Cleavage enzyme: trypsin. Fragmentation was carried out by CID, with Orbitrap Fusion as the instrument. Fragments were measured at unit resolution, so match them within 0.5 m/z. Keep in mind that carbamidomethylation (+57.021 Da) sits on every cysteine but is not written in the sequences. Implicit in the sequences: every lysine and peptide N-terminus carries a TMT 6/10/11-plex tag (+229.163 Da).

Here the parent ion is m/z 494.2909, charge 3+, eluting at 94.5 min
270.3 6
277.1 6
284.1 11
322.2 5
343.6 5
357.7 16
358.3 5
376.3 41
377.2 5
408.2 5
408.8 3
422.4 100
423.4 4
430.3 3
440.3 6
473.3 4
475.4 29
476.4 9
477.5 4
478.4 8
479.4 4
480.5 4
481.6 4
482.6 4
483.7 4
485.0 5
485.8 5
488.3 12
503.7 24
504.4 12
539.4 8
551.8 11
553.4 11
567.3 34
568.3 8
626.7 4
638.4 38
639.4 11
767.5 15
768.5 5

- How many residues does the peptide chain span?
  Residue count: 8.

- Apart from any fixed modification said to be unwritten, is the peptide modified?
  No modifications to list.

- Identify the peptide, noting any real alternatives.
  {"LSHFEYVK": 0.99}

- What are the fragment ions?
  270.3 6 n/a
277.1 6 n/a
284.1 11 b3^2
322.2 5 n/a
343.6 5 n/a
357.7 16 b4^2
358.3 5 n/a
376.3 41 y1
377.2 5 y1 isotope
408.2 5 n/a
408.8 3 n/a
422.4 100 b5^2
423.4 4 n/a
430.3 3 b2
440.3 6 n/a
473.3 4 n/a
475.4 29 y2
476.4 9 y2 isotope
477.5 4 n/a
478.4 8 n/a
479.4 4 n/a
480.5 4 n/a
481.6 4 n/a
482.6 4 n/a
483.7 4 n/a
485.0 5 n/a
485.8 5 n/a
488.3 12 parent-H2O^3
503.7 24 b6^2
504.4 12 n/a
539.4 8 a3
551.8 11 n/a
553.4 11 b7^2
567.3 34 b3
568.3 8 b3 isotope
626.7 4 n/a
638.4 38 y3
639.4 11 y3 isotope
767.5 15 y4
768.5 5 y4 isotope

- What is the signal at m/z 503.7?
  m/z 503.7 is assigned as b6^2, that is, the first 6 residues (LSHFEY), charge 2+.

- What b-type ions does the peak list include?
  b2, b3, b4, b5, b6 and b7.

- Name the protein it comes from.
  Activated CDC42 kinase 1 (TNK2, Q07912), residues 35 to 42.